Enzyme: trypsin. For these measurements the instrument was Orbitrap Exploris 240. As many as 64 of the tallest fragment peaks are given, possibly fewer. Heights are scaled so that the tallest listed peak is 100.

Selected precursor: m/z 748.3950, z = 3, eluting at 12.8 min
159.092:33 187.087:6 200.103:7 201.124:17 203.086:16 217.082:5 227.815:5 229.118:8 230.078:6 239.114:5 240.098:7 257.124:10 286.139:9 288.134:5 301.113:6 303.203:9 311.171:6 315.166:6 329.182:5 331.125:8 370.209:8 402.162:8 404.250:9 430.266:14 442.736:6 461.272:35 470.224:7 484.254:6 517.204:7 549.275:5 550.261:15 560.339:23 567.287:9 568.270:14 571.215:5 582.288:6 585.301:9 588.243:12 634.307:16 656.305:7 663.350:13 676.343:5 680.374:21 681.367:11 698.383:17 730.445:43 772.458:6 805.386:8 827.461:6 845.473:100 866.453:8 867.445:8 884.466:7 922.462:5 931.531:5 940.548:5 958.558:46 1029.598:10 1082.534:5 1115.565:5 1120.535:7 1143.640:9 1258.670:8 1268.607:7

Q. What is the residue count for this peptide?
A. Number of residues: 21.

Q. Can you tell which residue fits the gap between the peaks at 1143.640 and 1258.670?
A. With a residue mass of 115.027, aspartate (D) matches the gap of 115.030.

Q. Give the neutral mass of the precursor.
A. 2242.163 Da. Working: subtract the proton mass 1.00728 from the m/z, then multiply by 3.

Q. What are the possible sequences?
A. QQLNTIWTDNAIDGLVGTGVK
Probability correct: 99%

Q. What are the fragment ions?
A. 845.47 -> y9, 958.56 -> y10, 730.45 -> y8, 461.27 -> y5, 159.09 -> imm W, 560.34 -> y6, 680.37 -> b6-H2O, 698.38 -> b6, 201.12 -> ID-CO internal, 568.27 -> b5-NH3, 1029.60 -> y11, 257.12 -> b2, 404.25 -> y4, 1143.64 -> y12, 286.14 -> IDG internal, 567.29 -> b5-H2O, 303.20 -> y3, 585.30 -> b5, 402.16 -> TDNA internal, 331.13 -> TDN internal, 866.45 -> b7-H2O, 229.12 -> ID internal, 1258.67 -> y13, 370.21 -> b3, 867.45 -> b7-NH3, 240.10 -> b2-NH3, 884.47 -> b7, 517.20 -> WTDN internal, 230.08 -> DN internal, 484.25 -> b4, 315.17 -> VGTG internal, 311.17 -> LNT-H2O internal, 827.46 -> y9-H2O, 301.11 -> DNA internal, 329.18 -> LNT internal, 217.08 -> TD internal, 940.55 -> y10-H2O, 239.11 -> b2-H2O, 1082.53 -> b9-H2O, 288.13 -> WT internal

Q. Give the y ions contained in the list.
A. y3, y4, y5, y6, y8, y9, y10, y11, y12 and y13.

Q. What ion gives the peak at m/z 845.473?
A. m/z 845.473, ion y9, the last 9 residues (DGLVGTGVK), charge 1+.

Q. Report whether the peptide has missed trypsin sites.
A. None were missed.

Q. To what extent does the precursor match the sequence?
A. The calculated m/z comes out at 748.3937, for an error of +1.7 ppm.